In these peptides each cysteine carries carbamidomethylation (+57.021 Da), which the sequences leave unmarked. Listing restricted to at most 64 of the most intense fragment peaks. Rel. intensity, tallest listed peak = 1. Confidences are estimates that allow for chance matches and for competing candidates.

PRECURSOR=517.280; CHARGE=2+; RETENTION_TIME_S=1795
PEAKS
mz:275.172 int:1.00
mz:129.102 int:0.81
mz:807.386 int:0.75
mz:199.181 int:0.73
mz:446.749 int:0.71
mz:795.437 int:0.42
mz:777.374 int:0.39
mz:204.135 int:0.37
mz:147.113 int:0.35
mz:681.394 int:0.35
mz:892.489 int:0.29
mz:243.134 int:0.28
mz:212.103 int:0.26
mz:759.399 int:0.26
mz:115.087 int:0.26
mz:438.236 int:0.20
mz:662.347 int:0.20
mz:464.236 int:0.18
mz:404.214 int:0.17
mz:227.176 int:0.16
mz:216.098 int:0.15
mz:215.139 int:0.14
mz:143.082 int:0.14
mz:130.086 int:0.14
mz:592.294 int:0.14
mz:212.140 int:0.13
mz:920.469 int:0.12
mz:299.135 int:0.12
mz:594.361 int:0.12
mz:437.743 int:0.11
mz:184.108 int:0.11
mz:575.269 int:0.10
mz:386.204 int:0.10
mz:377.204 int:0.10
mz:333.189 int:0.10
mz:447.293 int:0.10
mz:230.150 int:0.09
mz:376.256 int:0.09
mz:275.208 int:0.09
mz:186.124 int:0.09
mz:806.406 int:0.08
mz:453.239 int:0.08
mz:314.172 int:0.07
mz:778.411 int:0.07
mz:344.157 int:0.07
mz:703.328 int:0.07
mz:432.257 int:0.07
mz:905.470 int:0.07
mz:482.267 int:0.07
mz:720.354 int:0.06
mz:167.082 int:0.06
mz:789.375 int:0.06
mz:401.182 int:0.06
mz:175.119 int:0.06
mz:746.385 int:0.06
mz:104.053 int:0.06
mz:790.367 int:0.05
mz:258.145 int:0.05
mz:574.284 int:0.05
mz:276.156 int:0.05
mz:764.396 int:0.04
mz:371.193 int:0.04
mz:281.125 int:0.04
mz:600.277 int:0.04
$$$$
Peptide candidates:
#1 LLSQQSTEK [0.99]
Backbone bonds with an ion: 8 of 8
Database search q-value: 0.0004
Stretches of unproven order: none
Assigned peaks:
ion	m/z
y1-H2O	129.102
y1-NH3	130.086
y1	147.113
a2	199.181
b2	227.176
y2-H2O	258.145
y2	276.156
internal-SQQ	344.157
y3	377.204
y4	464.236
y5-H2O	574.284
y5-NH3	575.269
y5	592.294
y6-NH3	703.328
y6	720.354
y7-H2O	789.375
y7	807.386
y8	920.469
Further peaks fit a co-eluting peptide: AAPNSFATKK (2+), giving b2 143.082, y2 275.208, y3 376.256, y4 447.293, y5 594.361, y6 681.394, y7 795.437, y8 892.489

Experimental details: Sample source (organism): Fusobacterium nucleatum subsp. nucleatum ATCC 23726. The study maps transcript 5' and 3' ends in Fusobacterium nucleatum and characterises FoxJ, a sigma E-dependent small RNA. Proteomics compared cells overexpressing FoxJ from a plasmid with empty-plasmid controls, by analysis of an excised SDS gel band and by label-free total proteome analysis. Proteolytic enzyme: trypsin. The instrument in this experiment was Orbitrap Fusion; ions were fragmented by HCD.